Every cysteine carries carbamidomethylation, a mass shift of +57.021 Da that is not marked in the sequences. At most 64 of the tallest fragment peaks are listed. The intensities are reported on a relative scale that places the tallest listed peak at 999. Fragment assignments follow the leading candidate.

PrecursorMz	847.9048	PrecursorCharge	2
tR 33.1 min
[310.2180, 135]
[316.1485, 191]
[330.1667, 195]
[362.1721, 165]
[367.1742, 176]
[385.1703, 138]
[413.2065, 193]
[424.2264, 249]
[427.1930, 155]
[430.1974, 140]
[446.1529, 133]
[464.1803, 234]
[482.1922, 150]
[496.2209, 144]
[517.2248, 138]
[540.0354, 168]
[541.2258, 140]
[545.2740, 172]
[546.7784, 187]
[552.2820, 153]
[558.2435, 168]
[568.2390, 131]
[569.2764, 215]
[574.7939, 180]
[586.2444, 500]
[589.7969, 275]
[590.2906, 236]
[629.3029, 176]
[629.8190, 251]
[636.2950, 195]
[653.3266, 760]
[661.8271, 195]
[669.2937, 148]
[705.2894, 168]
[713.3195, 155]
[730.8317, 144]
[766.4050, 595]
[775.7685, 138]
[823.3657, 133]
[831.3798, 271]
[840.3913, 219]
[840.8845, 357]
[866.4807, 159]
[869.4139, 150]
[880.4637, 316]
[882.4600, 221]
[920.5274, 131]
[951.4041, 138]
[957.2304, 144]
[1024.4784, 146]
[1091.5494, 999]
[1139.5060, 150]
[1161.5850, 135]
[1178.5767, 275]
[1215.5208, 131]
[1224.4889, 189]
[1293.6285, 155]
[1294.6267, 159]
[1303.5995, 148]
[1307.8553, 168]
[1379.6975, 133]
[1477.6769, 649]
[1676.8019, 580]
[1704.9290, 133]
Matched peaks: 424.23 (y3); 552.28 (y4); 653.33 (y5); 766.41 (y6); 880.46 (y7); 1091.55 (y9); 1178.58 (y10); 589.80 (y10++); 316.15 (b3); 517.22 (b5); 636.30 (y5-NH3); 1477.68 (y13-NH3); 385.17 (b4-H2O); 586.24 (b6-H2O); 1024.48 (b10-H2O); 430.20 (internal LDSN)
Matches:
1. SLDSNSPNNITQNYK, 0.99
Matched intensity: 40%; Cleavages seen: 8 of 14; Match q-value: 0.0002; Observed mass: 1693.795 Da; Stretches of unproven order: S1-D3, S4-N5, P7-N8, N13-K15

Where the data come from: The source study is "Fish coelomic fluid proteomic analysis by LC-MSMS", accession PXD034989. The digesting enzyme was trypsin. Source instrument: timsTOF Pro.